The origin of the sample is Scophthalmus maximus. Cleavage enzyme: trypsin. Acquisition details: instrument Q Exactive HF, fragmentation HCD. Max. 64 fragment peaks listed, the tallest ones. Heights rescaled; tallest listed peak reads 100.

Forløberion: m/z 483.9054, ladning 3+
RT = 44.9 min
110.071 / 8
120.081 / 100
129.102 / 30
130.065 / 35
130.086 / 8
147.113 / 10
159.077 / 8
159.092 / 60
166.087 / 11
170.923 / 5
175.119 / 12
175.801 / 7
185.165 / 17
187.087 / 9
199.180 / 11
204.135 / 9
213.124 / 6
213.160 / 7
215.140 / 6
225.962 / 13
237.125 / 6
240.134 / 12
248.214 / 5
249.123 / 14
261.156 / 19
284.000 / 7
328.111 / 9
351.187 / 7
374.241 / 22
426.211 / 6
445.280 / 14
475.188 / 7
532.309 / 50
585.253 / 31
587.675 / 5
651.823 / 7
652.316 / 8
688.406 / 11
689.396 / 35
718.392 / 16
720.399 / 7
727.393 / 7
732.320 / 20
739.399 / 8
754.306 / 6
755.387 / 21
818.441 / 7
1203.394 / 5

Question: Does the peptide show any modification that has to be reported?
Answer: No modification to report.

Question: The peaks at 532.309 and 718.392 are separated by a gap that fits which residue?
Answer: The interval measures 186.083 and matches tryptophan (W), residue mass 186.079.

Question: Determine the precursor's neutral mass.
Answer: 1448.694 Da, calculated as (m/z − 1.00728) × 3.

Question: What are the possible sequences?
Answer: KEPDDFWSALGGK, 99%

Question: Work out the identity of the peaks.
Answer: {"y1": 147.113, "y2": 204.135, "y3": 261.156, "y4": 374.241, "y5": 445.280, "y6": 532.309, "y7": 718.392, "b5": 585.253, "b6": 732.320, "y1-H2O": 129.102, "y1-NH3": 130.086, "y7-NH3^2": 351.187, "b2-H2O": 240.134, "int(SA)": 159.077, "imm F": 120.081, "imm W": 159.092}

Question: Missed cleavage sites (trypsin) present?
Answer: 1: after K1.